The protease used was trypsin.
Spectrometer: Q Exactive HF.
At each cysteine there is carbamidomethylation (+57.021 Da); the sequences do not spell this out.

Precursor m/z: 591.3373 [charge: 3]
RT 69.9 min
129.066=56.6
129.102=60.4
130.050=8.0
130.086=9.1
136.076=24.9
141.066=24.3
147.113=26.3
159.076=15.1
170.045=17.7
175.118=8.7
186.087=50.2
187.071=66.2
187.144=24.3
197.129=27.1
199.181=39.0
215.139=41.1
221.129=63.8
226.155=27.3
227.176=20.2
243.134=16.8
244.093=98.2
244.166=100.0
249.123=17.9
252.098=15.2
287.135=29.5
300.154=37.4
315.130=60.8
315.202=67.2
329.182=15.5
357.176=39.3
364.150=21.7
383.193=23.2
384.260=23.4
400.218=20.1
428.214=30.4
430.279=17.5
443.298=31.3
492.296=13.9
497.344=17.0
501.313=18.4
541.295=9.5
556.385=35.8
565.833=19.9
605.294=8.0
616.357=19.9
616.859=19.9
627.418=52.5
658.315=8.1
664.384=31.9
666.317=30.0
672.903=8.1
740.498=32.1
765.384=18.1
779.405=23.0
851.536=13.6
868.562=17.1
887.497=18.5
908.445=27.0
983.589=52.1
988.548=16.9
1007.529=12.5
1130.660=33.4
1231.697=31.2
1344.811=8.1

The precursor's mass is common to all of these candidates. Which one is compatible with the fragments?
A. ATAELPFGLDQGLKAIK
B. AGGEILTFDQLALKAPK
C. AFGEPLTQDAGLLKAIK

(B)
b and y ions with a match: 1 for A, 20 for B and 1 for C.

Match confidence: 0.99
Assigned peaks: b2 129.066; y1-H2O 129.102; y1-NH3 130.086; y1 147.113; int GE-CO 159.076; b3 186.087; int GE 187.071; int LT-CO 187.144; int LT-H2O 197.129; int IL-CO 199.181; int LT 215.139; int TF-CO 221.129; y2-H2O 226.155; int IL 227.176; int EI 243.134; int DQ 244.093; y2 244.166; int TF 249.123; a4 287.135; int GEI 300.154; b4 315.130; y3 315.202; int DQL 357.176; int TFD 364.150; int ALKA 384.260; a5 400.218; b5 428.214; y4 443.298; y9²⁺ 492.296; b6 541.295; y5 556.385; y10²⁺ 565.833; y11²⁺ 616.357; y11²⁺ isotope 616.859; y6 627.418; y12-NH3²⁺ 664.384; y12²⁺ 672.903; y7 740.498; y8-NH3 851.536; y8 868.562; y9 983.589; y10 1130.660; y11 1231.697
Probable co-eluting peptide: HTALENVVEDYAGVVR, charge 3, m/z 591.30; its peaks: y1 175.118; y4 430.279; y5 501.313; b6 666.317; b7 765.384; y7 779.405; y8 908.445